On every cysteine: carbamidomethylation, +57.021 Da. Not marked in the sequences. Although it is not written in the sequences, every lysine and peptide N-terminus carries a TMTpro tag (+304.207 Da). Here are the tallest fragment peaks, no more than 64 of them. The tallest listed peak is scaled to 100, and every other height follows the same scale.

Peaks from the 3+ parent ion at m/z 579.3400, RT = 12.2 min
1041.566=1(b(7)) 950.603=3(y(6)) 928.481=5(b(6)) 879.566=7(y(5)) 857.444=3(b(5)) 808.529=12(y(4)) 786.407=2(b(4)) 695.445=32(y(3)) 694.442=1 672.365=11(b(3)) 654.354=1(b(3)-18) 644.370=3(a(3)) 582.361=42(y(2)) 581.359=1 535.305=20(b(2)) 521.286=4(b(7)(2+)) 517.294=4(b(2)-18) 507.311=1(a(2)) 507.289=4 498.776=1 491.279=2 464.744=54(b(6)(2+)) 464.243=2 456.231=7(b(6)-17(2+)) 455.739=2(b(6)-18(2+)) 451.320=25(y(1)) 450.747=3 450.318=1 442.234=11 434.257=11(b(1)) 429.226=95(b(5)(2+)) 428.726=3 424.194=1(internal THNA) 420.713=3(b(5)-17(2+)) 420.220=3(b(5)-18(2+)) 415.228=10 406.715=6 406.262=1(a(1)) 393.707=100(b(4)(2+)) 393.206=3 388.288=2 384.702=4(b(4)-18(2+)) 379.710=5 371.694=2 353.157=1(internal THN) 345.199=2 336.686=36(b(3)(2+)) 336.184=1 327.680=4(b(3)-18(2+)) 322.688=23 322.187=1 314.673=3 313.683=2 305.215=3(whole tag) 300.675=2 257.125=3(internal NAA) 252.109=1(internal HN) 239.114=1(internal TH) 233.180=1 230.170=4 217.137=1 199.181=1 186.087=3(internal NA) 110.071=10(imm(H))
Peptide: ETHNAAIIMK
Match probability: 99%
Calculated monoisotopic mass: 1734.9948 Da
Precursor mass error: +2.0 ppm
Bond coverage: 9 of 9
Protein: Glia maturation factor beta (Gmfb, Q9CQI3)
Residues: 26-35
Species: Mus musculus
Order not fixed by the main ion series: none

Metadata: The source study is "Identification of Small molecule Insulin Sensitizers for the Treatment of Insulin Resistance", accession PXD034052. Organism: Mus musculus. The sample: multiplex: pooled TMTpro-16plex channels of mixed experimental conditions. Proteolysis: trypsin. MS instrument: Orbitrap Eclipse | fragmentation: HCD.